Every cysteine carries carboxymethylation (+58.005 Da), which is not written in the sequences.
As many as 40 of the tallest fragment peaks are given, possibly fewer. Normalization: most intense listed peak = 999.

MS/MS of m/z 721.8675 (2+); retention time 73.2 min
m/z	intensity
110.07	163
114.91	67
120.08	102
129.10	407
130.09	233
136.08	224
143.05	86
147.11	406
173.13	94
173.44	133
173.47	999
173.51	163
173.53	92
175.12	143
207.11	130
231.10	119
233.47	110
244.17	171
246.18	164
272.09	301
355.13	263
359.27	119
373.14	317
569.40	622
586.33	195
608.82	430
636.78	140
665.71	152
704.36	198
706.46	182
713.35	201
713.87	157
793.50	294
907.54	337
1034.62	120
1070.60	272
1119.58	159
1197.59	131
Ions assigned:
m/z 569.40: y5+
m/z 129.10: y1-H2O+
m/z 147.11: y1+
m/z 907.54: y8+
m/z 373.14: b3+
m/z 272.09: b2+
m/z 793.50: y7+
m/z 1070.60: y9+
m/z 355.13: b3-H2O+
m/z 130.09: y1-NH3+
m/z 136.08: imm. Y
m/z 713.35: p-NH3++
m/z 586.33: y10++
m/z 706.46: y6+
m/z 246.18: y2+
m/z 110.07: imm. H
m/z 359.27: y3+
m/z 231.10: int. ET
m/z 143.05: b1+
Ranking:
  [Formyl]-NETYNSHPLLVK (confidence 90%)
PTMs: formylation on the N-terminus | Formula: C64H99N17O21 | Intensity explained: 57% | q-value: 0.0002 | Precursor neutral mass: 1441.720 Da | Residues whose order the peaks leave open: P8-L9

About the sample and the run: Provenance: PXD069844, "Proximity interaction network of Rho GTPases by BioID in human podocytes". The sample derives from Homo sapiens. Experimental condition: material: immortalized podocytes, streptavidin pulldown; treatment: BioID bait Cdc42; genotype: wild type. Peptides were generated by digestion with trypsin. MS/MS acquired on Orbitrap Fusion.